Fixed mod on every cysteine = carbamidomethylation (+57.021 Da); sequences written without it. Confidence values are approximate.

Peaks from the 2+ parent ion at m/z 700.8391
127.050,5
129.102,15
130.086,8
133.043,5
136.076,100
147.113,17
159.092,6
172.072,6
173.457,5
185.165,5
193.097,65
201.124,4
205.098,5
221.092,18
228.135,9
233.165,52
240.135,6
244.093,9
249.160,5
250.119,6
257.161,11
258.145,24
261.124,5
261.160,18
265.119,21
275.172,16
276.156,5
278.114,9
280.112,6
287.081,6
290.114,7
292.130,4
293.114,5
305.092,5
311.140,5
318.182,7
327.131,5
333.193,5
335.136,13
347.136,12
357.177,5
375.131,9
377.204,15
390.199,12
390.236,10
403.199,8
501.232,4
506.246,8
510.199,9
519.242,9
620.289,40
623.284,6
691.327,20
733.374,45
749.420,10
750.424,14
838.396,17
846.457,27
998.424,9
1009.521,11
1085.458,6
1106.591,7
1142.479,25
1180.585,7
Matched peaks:
y1-H2O+	129.102
y1-NH3+	130.086
immonium Y	136.076
y1+	147.113
internal GN	172.072
a2+	193.097
b2+	221.092
internal LN	228.135
internal NE	244.093
a3+	250.119
y2-H2O+	258.145
y2+	276.156
b3+	278.114
internal YGN	335.136
internal LNE	357.177
b4-NH3+	375.131
y3+	377.204
y4+	506.246
y5+	620.289
y6+	733.374
y7+	846.457
y8+	1009.521
y10+	1180.585
Match: GYGNYILNETEK, very strong, 99%
PTMs: none; Monoisotopic mass: 1399.6620 Da; Mass error: +1.2 ppm; Protein's organism: Fusobacterium nucleatum
Apparently also in the isolation window: LFGSCFATEDQK, 2+, precursor 701.82. Ions: b2+ 261.160, y2+ 275.172, b3+ 318.182, y3+ 390.199, y4+ 519.242, y6+ 691.327, y7+ 838.396, y8+ 998.424, y9+ 1085.458, y10+ 1142.479

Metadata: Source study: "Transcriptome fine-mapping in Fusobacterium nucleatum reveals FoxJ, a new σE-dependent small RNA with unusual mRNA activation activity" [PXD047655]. Taxonomy: Fusobacterium nucleatum subsp. nucleatum ATCC 23726. Sample details: strain: ATCC 23726; material: cells; genome: NZ_CP028109.1. Protease: trypsin. Mass spectrometer Orbitrap Fusion, fragmentation HCD.